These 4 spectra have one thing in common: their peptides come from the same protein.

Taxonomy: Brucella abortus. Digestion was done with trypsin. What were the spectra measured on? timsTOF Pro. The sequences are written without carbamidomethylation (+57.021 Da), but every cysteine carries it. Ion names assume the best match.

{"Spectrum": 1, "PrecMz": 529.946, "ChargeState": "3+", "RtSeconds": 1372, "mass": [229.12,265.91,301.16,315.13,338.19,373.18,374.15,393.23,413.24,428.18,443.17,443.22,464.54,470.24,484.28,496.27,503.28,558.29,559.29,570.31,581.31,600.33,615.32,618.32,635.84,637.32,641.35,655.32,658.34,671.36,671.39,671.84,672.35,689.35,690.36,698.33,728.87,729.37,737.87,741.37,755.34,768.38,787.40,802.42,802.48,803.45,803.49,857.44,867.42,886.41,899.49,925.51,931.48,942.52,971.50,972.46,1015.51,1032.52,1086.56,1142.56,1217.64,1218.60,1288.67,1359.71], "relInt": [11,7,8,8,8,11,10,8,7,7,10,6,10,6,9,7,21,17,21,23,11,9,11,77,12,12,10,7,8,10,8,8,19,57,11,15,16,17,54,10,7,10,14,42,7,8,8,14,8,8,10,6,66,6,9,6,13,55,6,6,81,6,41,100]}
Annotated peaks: 229.12 (b2), 315.13 (DAAG internal), 373.18 (y3-NH3), 413.24 (LADI internal), 503.28 (y4), 618.32 (y5), 635.84 (y12-H2O 2+), 671.36 (y13-H2O 2+), 671.84 (y13-NH3 2+), 689.35 (y6), 728.87 (y14-H2O 2+), 729.37 (y14-NH3 2+), 737.87 (y14 2+), 768.38 (b8-H2O), 802.42 (y7), 899.49 (b9), 931.48 (y8), 1015.51 (y9-NH3), 1032.52 (y9), 1217.64 (y11), 1288.67 (y12), 1359.71 (y13)
Best hit: LDAAGKTELADINEK (confidence 0.99)

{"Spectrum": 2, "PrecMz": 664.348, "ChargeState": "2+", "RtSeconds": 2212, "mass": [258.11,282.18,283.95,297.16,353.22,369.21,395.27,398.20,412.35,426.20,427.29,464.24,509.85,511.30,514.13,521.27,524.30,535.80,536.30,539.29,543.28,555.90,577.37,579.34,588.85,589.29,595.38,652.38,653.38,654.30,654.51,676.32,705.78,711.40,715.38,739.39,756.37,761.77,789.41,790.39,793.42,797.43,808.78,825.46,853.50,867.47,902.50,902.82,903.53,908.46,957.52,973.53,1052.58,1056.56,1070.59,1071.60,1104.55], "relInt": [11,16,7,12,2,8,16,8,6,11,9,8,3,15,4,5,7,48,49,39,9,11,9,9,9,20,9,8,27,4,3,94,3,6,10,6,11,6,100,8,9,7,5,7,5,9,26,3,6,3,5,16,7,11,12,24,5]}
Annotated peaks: 258.11 (b3), 282.18 (PAL internal), 395.27 (PALL internal), 426.20 (b5), 521.27 (b6-H2O), 535.80 (y10 2+), 536.30 (y10 2+ isotope), 539.29 (b6), 589.29 (y5), 652.38 (b7), 676.32 (y6), 711.40 (a8), 739.39 (b8), 789.41 (y7), 902.50 (y8), 973.53 (y9), 1052.58 (y10-H2O), 1070.59 (y10)
Best hit: AGEPALLSLDDAR (confidence 0.99)

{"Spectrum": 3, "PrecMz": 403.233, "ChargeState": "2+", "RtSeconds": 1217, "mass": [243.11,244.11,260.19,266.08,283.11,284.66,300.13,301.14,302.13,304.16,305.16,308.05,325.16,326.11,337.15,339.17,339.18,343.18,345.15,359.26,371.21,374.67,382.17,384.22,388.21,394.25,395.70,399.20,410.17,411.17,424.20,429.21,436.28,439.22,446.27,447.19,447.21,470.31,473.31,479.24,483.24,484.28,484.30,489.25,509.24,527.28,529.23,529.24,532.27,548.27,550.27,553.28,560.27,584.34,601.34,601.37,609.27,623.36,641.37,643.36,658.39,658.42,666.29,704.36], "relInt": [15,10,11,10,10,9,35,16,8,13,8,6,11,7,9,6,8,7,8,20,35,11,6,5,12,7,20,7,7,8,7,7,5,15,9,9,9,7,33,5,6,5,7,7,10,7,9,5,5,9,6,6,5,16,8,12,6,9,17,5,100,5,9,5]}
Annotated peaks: 260.19 (y2), 300.13 (GQN internal), 305.16 (a3), 359.26 (y3), 399.20 (GQNV internal), 447.19 (b4), 473.31 (y4), 529.24 (b5-NH3), 584.34 (y5-NH3), 601.37 (y5), 641.37 (y6-NH3), 658.39 (y6)
Best hit: FGQNVLK (confidence 0.99)

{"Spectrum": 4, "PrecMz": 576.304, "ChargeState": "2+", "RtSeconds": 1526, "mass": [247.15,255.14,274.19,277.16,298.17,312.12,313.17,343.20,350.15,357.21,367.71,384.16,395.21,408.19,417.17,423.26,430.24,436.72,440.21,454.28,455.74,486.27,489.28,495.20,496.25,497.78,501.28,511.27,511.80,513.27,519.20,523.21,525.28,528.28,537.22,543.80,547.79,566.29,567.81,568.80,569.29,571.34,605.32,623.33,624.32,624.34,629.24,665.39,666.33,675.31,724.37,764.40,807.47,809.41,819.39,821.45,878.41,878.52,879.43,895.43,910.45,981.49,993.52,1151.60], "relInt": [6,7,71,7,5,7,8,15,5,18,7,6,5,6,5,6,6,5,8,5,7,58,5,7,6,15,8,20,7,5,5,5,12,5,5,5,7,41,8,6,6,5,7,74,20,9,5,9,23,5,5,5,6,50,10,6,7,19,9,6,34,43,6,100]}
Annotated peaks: 274.19 (y2), 343.20 (b4), 350.15 (HPD internal), 486.27 (y4), 511.27 (b5-H2O), 547.79 (y9 2+), 605.32 (y5-H2O), 623.33 (y5), 666.33 (b6), 809.41 (y6), 878.41 (b8), 910.45 (y7), 981.49 (y8), 1151.60 (precursor)
Best hit: GIATWHPDVR (confidence 0.99)

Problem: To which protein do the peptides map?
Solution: Dcp, peptidyl-dipeptidase Dcp (dcp, Q578Z9).

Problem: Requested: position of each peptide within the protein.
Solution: LDAAGKTELADINEK (153-167), FGQNVLK (175-181), GIATWHPDVR (389-398), AGEPALLSLDDAR (457-469).

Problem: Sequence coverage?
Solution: covered=45; length=682 residues; coverage=7%